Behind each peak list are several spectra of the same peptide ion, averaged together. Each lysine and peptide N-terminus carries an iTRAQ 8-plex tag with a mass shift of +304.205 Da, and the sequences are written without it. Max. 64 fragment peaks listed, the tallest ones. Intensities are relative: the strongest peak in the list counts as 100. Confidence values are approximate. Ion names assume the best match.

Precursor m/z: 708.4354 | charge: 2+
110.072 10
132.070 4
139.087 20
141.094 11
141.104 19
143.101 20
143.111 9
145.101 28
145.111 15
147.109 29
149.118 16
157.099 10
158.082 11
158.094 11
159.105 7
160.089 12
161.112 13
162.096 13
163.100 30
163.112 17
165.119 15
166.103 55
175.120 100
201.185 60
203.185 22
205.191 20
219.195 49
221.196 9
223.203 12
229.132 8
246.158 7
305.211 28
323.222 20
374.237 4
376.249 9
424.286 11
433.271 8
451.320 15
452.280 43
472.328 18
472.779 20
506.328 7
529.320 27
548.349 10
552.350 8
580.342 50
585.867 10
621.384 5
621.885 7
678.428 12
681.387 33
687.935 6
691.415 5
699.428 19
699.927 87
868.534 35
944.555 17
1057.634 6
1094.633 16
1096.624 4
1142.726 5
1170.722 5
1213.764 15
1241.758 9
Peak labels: y1 175.120 | y2 246.158 | y4 472.328 | y8 868.534 | b2 548.349 | b6 944.555 | b6^2 472.779 | b7 1057.634 | b7^2 529.320 | b8 1170.722 | b8^2 585.867 | b9 1241.758 | b9^2 621.384 | y1-17 158.094 | y2-17 229.132 | a8 1142.726 | a9 1213.764 | parent-18^2 699.428 | parent-17^2 699.927 | cleaved tag 305.211 | b9^2 iso1 621.885
Sequences that fit:
#1 SRPAVELLAR, 99%
Modified residues: only the fixed ones | Elemental formula: C55[13C]7H110N19[15N]O17 | Theoretical neutral mass: 1414.8563 Da | Cleavages seen: 5 of 9 | From protein: Trans-aconitate 2-methyltransferase (tam, P76145) | Protein positions: 17-26 | Protein's organism: Escherichia coli

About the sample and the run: Derived from Escherichia coli. Which fragmentation method? HCD.